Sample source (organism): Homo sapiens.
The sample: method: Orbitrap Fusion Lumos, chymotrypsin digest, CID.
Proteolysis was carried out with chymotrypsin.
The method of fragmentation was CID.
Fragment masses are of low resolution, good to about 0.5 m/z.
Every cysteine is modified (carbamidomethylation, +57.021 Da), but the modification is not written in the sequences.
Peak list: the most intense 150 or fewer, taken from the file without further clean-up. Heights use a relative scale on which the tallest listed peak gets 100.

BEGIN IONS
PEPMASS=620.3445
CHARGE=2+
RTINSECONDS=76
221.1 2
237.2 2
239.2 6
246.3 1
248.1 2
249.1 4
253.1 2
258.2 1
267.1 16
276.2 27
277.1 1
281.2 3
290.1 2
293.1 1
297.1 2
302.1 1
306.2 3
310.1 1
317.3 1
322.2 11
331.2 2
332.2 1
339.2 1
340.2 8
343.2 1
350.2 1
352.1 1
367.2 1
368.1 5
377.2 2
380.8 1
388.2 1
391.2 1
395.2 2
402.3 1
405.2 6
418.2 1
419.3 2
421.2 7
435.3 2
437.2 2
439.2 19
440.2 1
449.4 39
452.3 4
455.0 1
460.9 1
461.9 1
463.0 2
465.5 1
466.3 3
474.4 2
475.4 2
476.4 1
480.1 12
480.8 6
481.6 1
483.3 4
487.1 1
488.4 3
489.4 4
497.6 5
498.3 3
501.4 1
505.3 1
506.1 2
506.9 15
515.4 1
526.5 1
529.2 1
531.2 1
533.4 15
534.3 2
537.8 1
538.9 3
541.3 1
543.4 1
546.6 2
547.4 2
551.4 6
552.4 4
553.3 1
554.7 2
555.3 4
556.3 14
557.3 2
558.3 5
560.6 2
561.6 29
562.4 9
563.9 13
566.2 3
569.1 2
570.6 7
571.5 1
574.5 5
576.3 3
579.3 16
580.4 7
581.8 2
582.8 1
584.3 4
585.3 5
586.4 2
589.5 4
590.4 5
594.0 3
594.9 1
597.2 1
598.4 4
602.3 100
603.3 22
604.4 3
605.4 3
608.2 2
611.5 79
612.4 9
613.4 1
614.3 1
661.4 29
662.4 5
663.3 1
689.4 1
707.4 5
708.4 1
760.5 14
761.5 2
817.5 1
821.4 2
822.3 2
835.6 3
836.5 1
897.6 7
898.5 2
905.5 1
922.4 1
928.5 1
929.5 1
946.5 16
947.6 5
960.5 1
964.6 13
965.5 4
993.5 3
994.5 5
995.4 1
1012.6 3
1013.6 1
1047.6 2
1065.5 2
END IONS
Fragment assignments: 276.2: y2 | 405.2: y3 | 533.4: y4 | 661.4: y5 | 760.5: y6 | 897.6: y7 | 449.4: y7^2 | 1012.6: y8 | 506.9: y8^2 | 563.9: y9^2 | 480.1: b4 | 579.3: b5 | 707.4: b6 | 835.6: b7 | 964.6: b8 | 322.2: y5-H2O^2 | 946.5: b8-H2O | 452.3: a4 | 611.5: precursor-H2O^2 | 534.3: y4 M+1 | 580.4: b5 M+1 | 662.4: y5 M+1 | 708.4: b6 M+1 | 761.5: y6 M+1 | 836.5: b7 M+1 | 898.5: y7 M+1 | 965.5: b8 M+1 | 1013.6: y8 M+1
What it could be:
1. INDHVKKETR | 99%
Mods: none
Elemental formula: C52H90N18O17
Theoretical neutral mass: 1238.6731 Da
Precursor mass error: +1.1 ppm
Source protein: Kallistatin (SERPINA4, P29622)
Taxon: Homo sapiens
Observed mass: 1238.674 Da